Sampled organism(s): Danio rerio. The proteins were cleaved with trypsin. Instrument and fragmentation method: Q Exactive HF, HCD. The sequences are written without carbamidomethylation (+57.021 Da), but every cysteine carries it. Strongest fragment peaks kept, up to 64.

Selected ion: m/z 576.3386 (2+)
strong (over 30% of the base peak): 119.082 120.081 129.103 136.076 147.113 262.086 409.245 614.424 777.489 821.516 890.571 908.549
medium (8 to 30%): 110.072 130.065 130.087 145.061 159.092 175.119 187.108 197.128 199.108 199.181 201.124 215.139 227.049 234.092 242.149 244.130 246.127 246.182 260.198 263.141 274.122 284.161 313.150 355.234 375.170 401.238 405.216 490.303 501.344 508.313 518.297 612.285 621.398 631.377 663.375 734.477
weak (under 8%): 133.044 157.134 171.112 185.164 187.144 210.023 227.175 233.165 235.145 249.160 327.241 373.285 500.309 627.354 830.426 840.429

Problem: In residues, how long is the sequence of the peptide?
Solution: The peptide is 11 residues long.

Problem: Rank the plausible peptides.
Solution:
* SGVSSLLVYVK	secure

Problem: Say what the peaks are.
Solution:
y8 908.549
y1-H2O 129.103
y1 147.113
immonium Y 136.076
y7 821.516
y3 409.245
y5 621.398
b3 244.130
y1-NH3 130.087
y4 508.313
int. SSLL 401.238
y6 734.477
y2 246.182
b4-H2O 313.150
b2 145.061
y4-H2O 490.303

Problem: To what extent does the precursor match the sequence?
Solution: Error +2.5 ppm vs. calculated m/z 576.3372.

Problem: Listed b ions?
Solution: b2 and b3.

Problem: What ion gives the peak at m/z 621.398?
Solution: Ion y5 is the peak at m/z 621.398: the last 5 residues (LVYVK), charge 1+.

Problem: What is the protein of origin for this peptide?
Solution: Conserved oligomeric Golgi complex subunit 1 isoform X1 (cog1, A0AC58J304), residues 363 to 373.